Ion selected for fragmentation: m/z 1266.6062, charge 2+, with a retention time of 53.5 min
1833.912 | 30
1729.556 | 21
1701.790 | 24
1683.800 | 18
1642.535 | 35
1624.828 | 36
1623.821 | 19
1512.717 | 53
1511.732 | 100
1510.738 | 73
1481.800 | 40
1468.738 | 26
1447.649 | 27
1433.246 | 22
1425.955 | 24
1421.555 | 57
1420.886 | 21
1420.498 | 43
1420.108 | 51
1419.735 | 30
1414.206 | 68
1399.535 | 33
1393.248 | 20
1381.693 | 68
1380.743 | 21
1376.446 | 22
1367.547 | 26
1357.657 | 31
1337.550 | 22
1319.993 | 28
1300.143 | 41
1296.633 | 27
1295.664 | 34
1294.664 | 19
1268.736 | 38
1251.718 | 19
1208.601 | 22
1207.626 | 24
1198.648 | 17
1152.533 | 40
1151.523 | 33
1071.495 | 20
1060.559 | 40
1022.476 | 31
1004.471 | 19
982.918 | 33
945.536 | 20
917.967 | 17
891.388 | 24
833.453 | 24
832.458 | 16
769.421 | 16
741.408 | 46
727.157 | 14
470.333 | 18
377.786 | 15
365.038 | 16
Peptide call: SSIFDMDLIESSFDLM[Oxidation]TNPLLK
Posterior probability: 90%
Modified residues: oxidation on M16 | Molecular formula: C112H178N24O38S2 | Matched intensity: 35% | Protein match: Vacuolar membrane protease (Fjoh_0871, A5FLL2) | Organism: Flavobacterium johnsoniae | Order not fixed by the main ion series: S1-L8, M16-N18, P19-K22
Matched peaks:
m/z 470.333: y4
m/z 832.458: y7 +M[Oxidation]TN
m/z 945.536: y8 +L
m/z 1060.559: y9 +D
m/z 1207.626: y10 +F
m/z 1294.664: y11 +S
m/z 1381.693: y12 +S
m/z 1510.738: y13 +E
m/z 1623.821: y14 +I
m/z 1022.476: b9
m/z 1151.523: b10 +E
m/z 1833.912: y16-H2O
m/z 917.967: y16-NH3++
m/z 891.388: b8-H2O
m/z 1004.471: b9-H2O
m/z 1152.533: b10 isotope
m/z 1511.732: y13 isotope
m/z 1624.828: y14 isotope

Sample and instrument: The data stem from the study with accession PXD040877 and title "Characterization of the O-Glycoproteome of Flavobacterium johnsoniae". This sample is of Flavobacterium johnsoniae UW101 origin. The sample: strain: UW101; material: soluble fraction; extract: SDS-PAGE gel bands, trypsin digest. The proteins had been digested by trypsin. Instrument used: Orbitrap Fusion Lumos.